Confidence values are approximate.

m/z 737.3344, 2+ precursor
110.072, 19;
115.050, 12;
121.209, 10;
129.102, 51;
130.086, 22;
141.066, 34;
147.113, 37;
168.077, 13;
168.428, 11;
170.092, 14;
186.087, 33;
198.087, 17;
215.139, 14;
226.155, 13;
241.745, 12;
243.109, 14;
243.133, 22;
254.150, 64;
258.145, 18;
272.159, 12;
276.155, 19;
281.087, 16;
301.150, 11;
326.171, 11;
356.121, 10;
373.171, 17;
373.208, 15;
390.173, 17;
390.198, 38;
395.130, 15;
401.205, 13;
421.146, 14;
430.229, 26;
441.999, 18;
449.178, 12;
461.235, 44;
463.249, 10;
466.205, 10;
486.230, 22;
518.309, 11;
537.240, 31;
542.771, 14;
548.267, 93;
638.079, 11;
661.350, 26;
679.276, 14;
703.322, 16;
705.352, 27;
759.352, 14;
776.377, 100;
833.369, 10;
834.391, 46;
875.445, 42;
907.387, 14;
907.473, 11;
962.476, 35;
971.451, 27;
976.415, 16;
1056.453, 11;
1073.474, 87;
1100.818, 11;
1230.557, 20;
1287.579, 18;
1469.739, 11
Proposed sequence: GTLEPGSETGDGPEK
Match confidence: 0.90
Mods: none
Theoretical neutral mass: 1472.6631 Da
Explained intensity: 32%
Backbone bonds with an ion: 8 of 14
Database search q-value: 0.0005
Organism: Sparus aurata
Precursor neutral mass: 1472.654 Da
Order taken from the database: G1-L3, G6-E8, T9-D11
Annotation:
  147.113 y1 +K
  276.155 y2 +E
  373.208 y3 +P
  430.229 y4 +G
  703.322 y7 +TGD
  976.415 y10 +GSE
  1073.474 y11 +P
  537.240 y11(2+)
  272.159 b3 +GTL
  401.205 b4 +E
  129.102 y1-H2O
  130.086 y1-NH3
  258.145 y2-H2O
  1056.453 y11-NH3
  141.066 b2-H2O
  254.150 b3-H2O

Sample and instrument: The sample was taken from Sparus aurata. Sample conditions: material: skin mucus; treatment: hypoxia. Proteolysis was carried out with trypsin. Run on Q Exactive.